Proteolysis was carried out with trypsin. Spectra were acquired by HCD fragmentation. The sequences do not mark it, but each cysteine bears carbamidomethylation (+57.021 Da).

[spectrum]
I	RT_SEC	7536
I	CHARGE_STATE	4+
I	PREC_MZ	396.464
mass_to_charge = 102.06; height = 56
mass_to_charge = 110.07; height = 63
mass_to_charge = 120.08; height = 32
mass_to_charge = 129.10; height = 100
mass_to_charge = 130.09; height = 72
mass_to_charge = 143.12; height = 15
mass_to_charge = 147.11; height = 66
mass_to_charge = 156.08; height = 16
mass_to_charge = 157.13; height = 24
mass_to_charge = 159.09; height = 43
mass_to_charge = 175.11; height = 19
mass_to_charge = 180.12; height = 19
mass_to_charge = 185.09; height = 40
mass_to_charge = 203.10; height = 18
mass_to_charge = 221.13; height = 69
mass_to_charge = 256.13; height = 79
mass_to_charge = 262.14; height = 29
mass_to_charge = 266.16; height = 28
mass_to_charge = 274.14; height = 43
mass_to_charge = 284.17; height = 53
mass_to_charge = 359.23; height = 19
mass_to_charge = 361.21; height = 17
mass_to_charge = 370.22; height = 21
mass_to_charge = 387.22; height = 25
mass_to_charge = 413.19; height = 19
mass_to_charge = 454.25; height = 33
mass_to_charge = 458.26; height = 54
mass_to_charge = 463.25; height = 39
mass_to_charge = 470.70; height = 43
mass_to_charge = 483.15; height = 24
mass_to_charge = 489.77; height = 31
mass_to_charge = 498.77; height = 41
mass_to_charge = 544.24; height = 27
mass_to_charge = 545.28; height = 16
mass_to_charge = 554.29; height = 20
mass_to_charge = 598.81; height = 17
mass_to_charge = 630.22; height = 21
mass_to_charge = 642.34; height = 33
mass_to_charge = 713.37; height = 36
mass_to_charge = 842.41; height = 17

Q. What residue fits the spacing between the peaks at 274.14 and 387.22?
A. Observed difference: 113.08. Matching residue: leucine or isoleucine (L/I). Residue mass: 113.08.

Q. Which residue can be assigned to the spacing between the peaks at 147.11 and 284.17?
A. A residue mass of 137.06, that of histidine (H), matches the observed gap of 137.06.

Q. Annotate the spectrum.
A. {"147.11": "y1 +K", "284.17": "y2 +H", "370.22": "y6^2", "463.25": "y7^2 +W", "498.77": "y8^2 +A", "598.81": "y10^2 +AE", "203.10": "b2 +TT", "274.14": "b3 +A", "387.22": "b4 +I", "458.26": "b5 +A", "129.10": "y1-H2O", "130.09": "y1-NH3", "266.16": "y2-H2O", "361.21": "y6-H2O^2", "454.25": "y7-H2O^2", "489.77": "y8-H2O^2", "554.29": "y9-H2O^2", "185.09": "b2-H2O", "256.13": "b3-H2O", "175.11": "a2", "359.23": "a4", "102.06": "imm E", "110.07": "imm H", "159.09": "imm W"}

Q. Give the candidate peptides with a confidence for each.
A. {"TTAIAEAWARLDHK": "high"}

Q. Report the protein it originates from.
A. Tubulin alpha-1A chain (TUBA1A, Q71U36), residues 381 to 394 (not unique: other genes encoding it, 4).